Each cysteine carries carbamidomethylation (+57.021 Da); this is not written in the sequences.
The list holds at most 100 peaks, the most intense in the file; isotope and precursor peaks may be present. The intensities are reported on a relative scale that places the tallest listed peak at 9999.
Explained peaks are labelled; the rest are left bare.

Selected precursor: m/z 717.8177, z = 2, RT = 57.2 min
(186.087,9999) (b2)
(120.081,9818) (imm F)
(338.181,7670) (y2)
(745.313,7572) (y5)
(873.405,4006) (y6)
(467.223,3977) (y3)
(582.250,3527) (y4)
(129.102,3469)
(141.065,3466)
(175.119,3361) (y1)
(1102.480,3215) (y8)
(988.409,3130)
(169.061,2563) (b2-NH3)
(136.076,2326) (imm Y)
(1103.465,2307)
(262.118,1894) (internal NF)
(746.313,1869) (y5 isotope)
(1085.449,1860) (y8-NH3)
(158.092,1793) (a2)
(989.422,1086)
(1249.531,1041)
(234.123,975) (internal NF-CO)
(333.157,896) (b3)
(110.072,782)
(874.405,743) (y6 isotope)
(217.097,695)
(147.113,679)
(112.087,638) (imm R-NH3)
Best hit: ANFNDKYDEYR, 99%
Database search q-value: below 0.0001 | Stretches of unproven order: A1-N2, N4-D5

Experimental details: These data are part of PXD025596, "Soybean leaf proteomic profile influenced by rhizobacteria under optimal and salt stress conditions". This sample is of Glycine max origin. Sample conditions: material: leaf; setting: growth chamber, vermiculite; time: 28 days after planting. The digesting enzyme was trypsin. Recorded on Q Exactive HF.